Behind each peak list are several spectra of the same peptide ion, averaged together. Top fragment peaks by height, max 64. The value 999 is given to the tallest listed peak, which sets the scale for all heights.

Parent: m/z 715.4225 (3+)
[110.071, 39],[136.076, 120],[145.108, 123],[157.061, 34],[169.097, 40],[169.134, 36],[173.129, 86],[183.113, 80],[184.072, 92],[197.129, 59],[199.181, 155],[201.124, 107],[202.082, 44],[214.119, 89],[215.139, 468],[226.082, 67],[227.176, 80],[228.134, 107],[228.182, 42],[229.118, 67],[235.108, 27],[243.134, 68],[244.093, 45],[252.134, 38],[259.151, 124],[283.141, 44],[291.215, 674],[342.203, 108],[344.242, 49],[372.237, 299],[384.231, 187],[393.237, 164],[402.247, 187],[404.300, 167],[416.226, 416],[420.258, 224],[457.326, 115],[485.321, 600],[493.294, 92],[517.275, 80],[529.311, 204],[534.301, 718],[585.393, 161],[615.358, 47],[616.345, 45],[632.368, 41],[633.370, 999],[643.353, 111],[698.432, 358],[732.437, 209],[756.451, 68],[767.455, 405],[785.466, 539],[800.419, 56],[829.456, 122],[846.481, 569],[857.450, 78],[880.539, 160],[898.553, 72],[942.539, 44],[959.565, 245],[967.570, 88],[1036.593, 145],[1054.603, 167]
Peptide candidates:
- (itraq4)-NIIVNSISSLINVVNEK(itraq4) 0.99
PTMs: an iTRAQ 4-plex tag on the N-terminus and an iTRAQ 4-plex tag on K17 | Chemical formula: C89[13C]6H166N24[15N]2O29 | Calculated monoisotopic mass: 2143.2456 Da | Bonds covered: 13 of 16 | Stretches of unproven order: V4-N5, S8-L10
Annotated peaks:
[110.071, 39] <n/a>,[136.076, 120] <n/a>,[145.108, 123] <cleaved tag>,[157.061, 34] <n/a>,[169.097, 40] <n/a>,[169.134, 36] <n/a>,[173.129, 86] <internal SI-CO>,[183.113, 80] <internal SI-H2O>,[184.072, 92] <internal NS-H2O>,[197.129, 59] <n/a>,[199.181, 155] <internal II-CO>,[201.124, 107] <internal SI>,[202.082, 44] <internal NS>,[214.119, 89] <internal VN>,[215.139, 468] <n/a>,[226.082, 67] <internal NE-H2O>,[227.176, 80] <internal II>,[228.134, 107] <internal IN>,[228.182, 42] <n/a>,[229.118, 67] <n/a>,[235.108, 27] <n/a>,[243.134, 68] <n/a>,[244.093, 45] <internal NE>,[252.134, 38] <n/a>,[259.151, 124] <b1>,[283.141, 44] <n/a>,[291.215, 674] <y1>,[342.203, 108] <n/a>,[344.242, 49] <a2>,[372.237, 299] <b2>,[384.231, 187] <n/a>,[393.237, 164] <n/a>,[402.247, 187] <y2-H2O>,[404.300, 167] <n/a>,[416.226, 416] <n/a>,[420.258, 224] <y2>,[457.326, 115] <a3>,[485.321, 600] <b3>,[493.294, 92] <n/a>,[517.275, 80] <y3-NH3>,[529.311, 204] <n/a>,[534.301, 718] <y3>,[585.393, 161] <n/a>,[615.358, 47] <y4-H2O>,[616.345, 45] <y4-NH3>,[632.368, 41] <n/a>,[633.370, 999] <y4>,[643.353, 111] <n/a>,[698.432, 358] <b5>,[732.437, 209] <y5>,[756.451, 68] <n/a>,[767.455, 405] <b6-H2O>,[785.466, 539] <b6>,[800.419, 56] <n/a>,[829.456, 122] <y6-NH3>,[846.481, 569] <y6>,[857.450, 78] <n/a>,[880.539, 160] <b7-H2O>,[898.553, 72] <b7>,[942.539, 44] <y7-NH3>,[959.565, 245] <y7>,[967.570, 88] <b8-H2O>,[1036.593, 145] <n/a>,[1054.603, 167] <b9-H2O>

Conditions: Species of origin: Plasmodium falciparum. Tandem mass spectra were obtained by HCD.